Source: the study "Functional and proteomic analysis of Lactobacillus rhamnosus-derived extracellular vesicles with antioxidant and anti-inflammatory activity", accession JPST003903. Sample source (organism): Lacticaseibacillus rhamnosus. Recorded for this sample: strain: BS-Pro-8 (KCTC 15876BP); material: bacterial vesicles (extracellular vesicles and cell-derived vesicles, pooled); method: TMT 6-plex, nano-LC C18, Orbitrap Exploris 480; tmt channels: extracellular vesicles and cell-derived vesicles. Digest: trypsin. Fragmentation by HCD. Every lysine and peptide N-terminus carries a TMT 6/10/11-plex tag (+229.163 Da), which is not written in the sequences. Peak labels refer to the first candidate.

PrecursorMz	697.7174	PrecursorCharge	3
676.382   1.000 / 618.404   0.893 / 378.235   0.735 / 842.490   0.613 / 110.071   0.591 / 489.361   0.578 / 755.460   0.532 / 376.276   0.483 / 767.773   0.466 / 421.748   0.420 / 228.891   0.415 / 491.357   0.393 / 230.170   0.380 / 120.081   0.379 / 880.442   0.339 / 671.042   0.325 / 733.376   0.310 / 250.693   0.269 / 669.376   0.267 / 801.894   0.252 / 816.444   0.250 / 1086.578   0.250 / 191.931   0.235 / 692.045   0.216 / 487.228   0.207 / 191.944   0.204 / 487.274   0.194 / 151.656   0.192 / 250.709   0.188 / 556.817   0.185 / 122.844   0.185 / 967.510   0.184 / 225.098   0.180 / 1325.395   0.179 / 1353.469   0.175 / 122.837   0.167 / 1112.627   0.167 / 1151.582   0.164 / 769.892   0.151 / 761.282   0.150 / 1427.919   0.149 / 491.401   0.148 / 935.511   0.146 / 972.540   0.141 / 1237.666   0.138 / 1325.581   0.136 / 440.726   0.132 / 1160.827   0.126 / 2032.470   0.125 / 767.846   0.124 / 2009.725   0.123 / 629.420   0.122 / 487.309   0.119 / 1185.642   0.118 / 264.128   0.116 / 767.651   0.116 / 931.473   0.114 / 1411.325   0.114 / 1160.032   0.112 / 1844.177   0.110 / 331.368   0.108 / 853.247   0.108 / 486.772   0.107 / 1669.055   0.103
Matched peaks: y1 at 376.28 | y2 at 489.36 | y3 at 618.40 | y4 at 755.46 | y4²⁺ at 378.24 | y5 at 842.49 | y5²⁺ at 421.75 | y8 at 1112.63 | y8²⁺ at 556.82 | b4 at 733.38 | b5 at 880.44 | b12²⁺ at 801.89 | b4-CH4SO at 669.38 | b5-CH4SO at 816.44 | b7-CH4SO at 972.54 | b8-CH4SO at 1086.58 | b9-CH4SO at 1185.64 | p-CH4SO³⁺ at 676.38 | p-NH3³⁺ at 692.05 | internal SH at 225.10 | H immonium at 110.07 | F immonium at 120.08 | cleaved tag at 230.17
Potential peptides:
* M(ox)QLDFVGNVSHELK [firm]
Modified residues: oxidation on M1 | Intensity explained: 57% | Residues the ladder does not order: M1-D4, G7-V9